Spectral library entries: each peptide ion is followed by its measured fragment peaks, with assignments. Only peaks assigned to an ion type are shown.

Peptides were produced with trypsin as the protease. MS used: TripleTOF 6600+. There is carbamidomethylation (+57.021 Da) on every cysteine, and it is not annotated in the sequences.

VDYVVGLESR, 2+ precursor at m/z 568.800
136.0772   0.50 <imm(Y)>,
175.1177   0.20 <y1+>,
187.1060   0.20 <a2+>,
215.1023   0.20 <b2+>,
378.1641   0.20 <b3+>,
477.2328   0.60 <b4+>,
561.2967   1.00 <y5+>,
660.3665   1.00 <y6+>,
922.4857   0.70 <y8+>,
1037.5336   0.61 <y9+>
Probability correct: 99%

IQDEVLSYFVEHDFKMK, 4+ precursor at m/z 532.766
120.0806   0.57 <imm(F)>,
136.0743   0.14 <imm(Y)>,
147.1128   0.21 <y1+>,
173.1271   0.21 <int LS-CO>,
201.1237   0.29 <int LS>,
223.1066   0.29 <int SY-CO>,
251.1013   0.21 <int SY>,
344.1425   0.21 <int DEV>,
357.1739   0.26 <b3+>,
403.2052   0.21 <y6++>,
472.2024   0.21 <int QDEV>,
486.2197   0.36 <b4+>,
517.2603   0.36 <y8++>,
585.2917   0.50 <b5+>,
590.8012   0.79 <y9++>,
715.8406   1.00 <y11++>,
763.3712   0.21 <y12-H2O++>,
772.3763   0.21 <y12++>,
934.4283   0.14 <y7+>,
1343.6407   0.47 <y10+>
Probability correct: 99%

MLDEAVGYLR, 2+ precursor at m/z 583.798
175.1191   0.04 <y1+>,
217.1347   0.29 <a2+>,
245.1344   0.10 <b2+>,
360.1573   0.12 <b3+>,
508.2881   0.30 <y4+>,
518.2791   0.04 <y9++>,
560.2441   0.12 <b5+>,
607.3568   0.52 <y5+>,
659.2992   0.04 <b6+>,
678.3970   0.19 <y6+>,
807.4360   0.19 <y7+>,
922.4634   1.00 <y8+>,
1035.5304   0.12 <y9+>
Probability correct: 99%

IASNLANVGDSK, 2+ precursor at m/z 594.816
157.1343   0.25 <a2+>,
185.1288   0.58 <b2+>,
202.0835   0.13 <int SN>,
234.1443   0.20 <y2+>,
272.1577   0.10 <b3+>,
273.1180   0.04 <int ASN>,
315.1639   0.07 <int SNL>,
349.1679   0.05 <y3+>,
358.2101   0.05 <a4+>,
368.1929   0.06 <b4-H2O+>,
369.1794   0.05 <b4-NH3+>,
386.2056   0.17 <b4+>,
406.1953   0.25 <y4+>,
471.2894   0.13 <a5+>,
482.2573   0.06 <b5-NH3+>,
499.2859   0.08 <b5+>,
505.2597   0.13 <y5+>,
619.3061   0.33 <y6+>,
690.3417   1.00 <y7+>,
766.4127   0.06 <b8-NH3+>,
803.4220   0.37 <y8+>,
917.4705   0.34 <y9+>,
987.4679   0.09 <y10-NH3+>,
1004.5013   0.11 <y10+>,
1075.5383   0.43 <y11+>,
1188.6165   0.51 <parent+>
Probability correct: 99%